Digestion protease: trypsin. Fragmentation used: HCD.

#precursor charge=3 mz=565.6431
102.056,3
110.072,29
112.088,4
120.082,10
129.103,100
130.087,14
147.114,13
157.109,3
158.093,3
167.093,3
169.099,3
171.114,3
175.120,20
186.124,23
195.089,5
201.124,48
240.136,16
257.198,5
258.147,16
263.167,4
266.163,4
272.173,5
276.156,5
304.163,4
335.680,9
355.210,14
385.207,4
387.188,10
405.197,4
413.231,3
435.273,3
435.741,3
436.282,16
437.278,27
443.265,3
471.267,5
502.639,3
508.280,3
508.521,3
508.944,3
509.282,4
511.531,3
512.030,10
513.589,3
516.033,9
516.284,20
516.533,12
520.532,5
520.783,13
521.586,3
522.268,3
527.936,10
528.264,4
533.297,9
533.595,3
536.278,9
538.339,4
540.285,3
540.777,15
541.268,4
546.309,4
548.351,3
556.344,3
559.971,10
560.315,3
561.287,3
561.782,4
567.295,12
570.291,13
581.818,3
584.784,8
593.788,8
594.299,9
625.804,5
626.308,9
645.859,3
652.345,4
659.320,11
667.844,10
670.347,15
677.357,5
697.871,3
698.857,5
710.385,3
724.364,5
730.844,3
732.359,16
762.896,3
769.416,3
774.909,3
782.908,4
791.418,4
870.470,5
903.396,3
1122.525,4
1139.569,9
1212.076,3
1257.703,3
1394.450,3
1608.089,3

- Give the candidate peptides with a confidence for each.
  IGKKEPGDTVHKEEK (near certain)

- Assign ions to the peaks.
  102.056 = imm. E, 110.072 = imm. H, 129.103 = y1-H2O, 130.087 = y1-NH3, 147.114 = y1, 171.114 = b2, 258.147 = y2-H2O, 276.156 = y2, 335.680 = y5^2, 385.207 = y6^2, 387.188 = y3-H2O, 405.197 = y3, 413.231 = b8^2, 435.741 = y7^2, 443.265 = internal GKKE, 508.944 = y13^3, 509.282 = y13^3 13C, 533.297 = y4, 538.339 = b5-H2O, 556.344 = b5, 559.971 = precursor-NH3^3, 561.287 = y10-H2O^2, 561.782 = y10-NH3^2, 570.291 = y10^2, 581.818 = b11^2, 625.804 = y11-H2O^2, 626.308 = y11-NH3^2, 645.859 = b12^2, 652.345 = y5-H2O, 670.347 = y5, 698.857 = y12^2, 710.385 = b13^2, 762.896 = y13^2, 769.416 = y6, 774.909 = b14^2, 782.908 = y14-NH3^2, 791.418 = y14^2, 870.470 = y7, 1122.525 = y10-NH3, 1139.569 = y10